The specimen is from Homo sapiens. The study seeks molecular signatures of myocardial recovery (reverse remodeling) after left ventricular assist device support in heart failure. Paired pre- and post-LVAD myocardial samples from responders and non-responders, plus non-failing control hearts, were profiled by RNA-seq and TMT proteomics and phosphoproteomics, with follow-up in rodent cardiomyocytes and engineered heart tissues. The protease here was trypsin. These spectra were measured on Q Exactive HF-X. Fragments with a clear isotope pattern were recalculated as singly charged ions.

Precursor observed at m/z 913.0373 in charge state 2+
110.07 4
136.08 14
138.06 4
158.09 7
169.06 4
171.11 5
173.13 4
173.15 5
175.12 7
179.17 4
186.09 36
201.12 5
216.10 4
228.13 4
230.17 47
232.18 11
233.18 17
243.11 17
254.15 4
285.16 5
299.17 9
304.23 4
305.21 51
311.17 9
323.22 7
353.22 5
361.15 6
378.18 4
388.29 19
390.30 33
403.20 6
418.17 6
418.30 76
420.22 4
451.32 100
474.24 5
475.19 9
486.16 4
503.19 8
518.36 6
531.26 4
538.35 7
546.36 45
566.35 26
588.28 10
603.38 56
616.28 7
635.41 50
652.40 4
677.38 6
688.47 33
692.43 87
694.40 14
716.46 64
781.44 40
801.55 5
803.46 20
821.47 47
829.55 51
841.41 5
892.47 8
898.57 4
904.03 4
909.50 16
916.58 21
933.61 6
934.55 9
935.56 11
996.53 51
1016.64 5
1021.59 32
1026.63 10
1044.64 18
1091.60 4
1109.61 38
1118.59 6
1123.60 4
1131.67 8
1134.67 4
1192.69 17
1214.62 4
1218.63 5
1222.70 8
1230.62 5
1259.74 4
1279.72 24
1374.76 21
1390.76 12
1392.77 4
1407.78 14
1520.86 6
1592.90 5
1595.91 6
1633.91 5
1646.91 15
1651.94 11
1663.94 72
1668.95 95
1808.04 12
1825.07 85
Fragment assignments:
ion	m/z
int QG-28	158.09
int GI	171.11
int LS-28	173.13
int QG	186.09
int LS	201.12
int SQ	216.10
int QGI	299.17
intact tag	305.21
a1	390.30
b1	418.30
y1	451.32
a2	518.36
b2	546.36
y2	566.35
b3	603.38
y3-17	677.38
a4	688.47
y3	694.40
b4	716.46
y4	781.44
a5	801.55
b5	829.55
y5-17	892.47
b6-18	898.57
prec-18(2+)	904.03
y5	909.50
b6	916.58
y6	996.53
a7	1016.64
b7-18	1026.63
b7	1044.64
y7-18	1091.60
y7	1109.61
b8	1131.67
y8	1222.70
b9	1259.74
y9	1279.72
b10	1374.76
y10-17	1390.76
y10	1407.78
prec	1825.07
Best candidate: (tmtpro)-LQGILSQSQDK(tmtpro)
Posterior probability: 99%
Formula: C67[13C]14H139N17[15N]4O25 | Calculated monoisotopic mass: 1824.0602 Da | Bonds covered: 10 of 10 | From protein: Golgin subfamily A member 4 (GOLGA4, Q13439) | Position in protein: 174-184 | Species: Homo sapiens | Stretches of unproven order: none